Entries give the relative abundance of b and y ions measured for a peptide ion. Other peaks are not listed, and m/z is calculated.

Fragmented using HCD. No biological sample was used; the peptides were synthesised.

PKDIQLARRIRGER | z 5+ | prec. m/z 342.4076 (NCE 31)
171.095/3.00 [b3++]
175.119/49.00 [y1+]
181.095/1.00 [y3++]
226.155/6.00 [b2+]
304.162/1.00 [y2+]
315.688/5.00 [y5++]
338.541/2.00 [y8+++]
341.182/10.00 [b3+]
361.183/6.00 [y3+]
376.235/12.00 [y9+++]
393.738/3.00 [y6++]
397.916/1.00 [b10+++]
418.922/31.01 [y10+++]
454.266/6.00 [b4+]
456.616/42.99 [y11+++]
494.959/100.00 [y12+++]
507.307/1.00 [y8++]

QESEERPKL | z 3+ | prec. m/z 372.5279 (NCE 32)
132.102/64.01 [y1+]
257.179/5.00 [y4++]
258.108/3.00 [b2+]
260.197/15.00 [y2+]
321.700/20.00 [y5++]
357.250/27.00 [y3+]
380.167/5.00 [b6++]
386.222/13.00 [y6++]
428.693/29.00 [b7++]
429.738/42.99 [y7++]
492.741/52.00 [b8++]
513.351/33.01 [y4+]
642.393/100.00 [y5+]
771.436/35.01 [y6+]
858.468/15.00 [y7+]

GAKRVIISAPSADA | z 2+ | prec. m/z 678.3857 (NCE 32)
205.082/11.00 [y2+]
276.119/4.00 [y3+]
363.151/6.00 [y4+]
413.262/4.00 [b4+]
448.787/12.00 [b9++]
460.204/68.02 [y5+]
497.314/11.00 [b10++]
512.330/3.00 [b5+]
531.241/8.00 [y6+]
540.830/13.00 [b11++]
576.348/5.00 [b12++]
614.356/2.00 [y12++]
625.414/14.00 [b6+]
633.862/16.00 [b13++]
738.498/23.00 [b7+]
825.531/14.00 [b8+]
896.568/100.00 [b9+]
1080.652/6.00 [b11+]
1151.690/5.00 [b12+]

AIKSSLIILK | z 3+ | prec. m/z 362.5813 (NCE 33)
147.113/100.00 [y1+]
185.128/7.00 [b2+]
187.144/15.00 [y3++]
243.686/1.00 [y4++]
260.197/100.00 [y2+]
313.223/3.00 [b3+]
373.281/54.98 [y3+]
400.255/6.00 [b4+]
486.365/22.00 [y4+]
487.287/20.00 [b5+]
599.449/1.00 [y5+]
600.372/21.00 [b6+]
686.481/2.00 [y6+]
713.456/2.00 [b7+]
773.513/7.00 [y7+]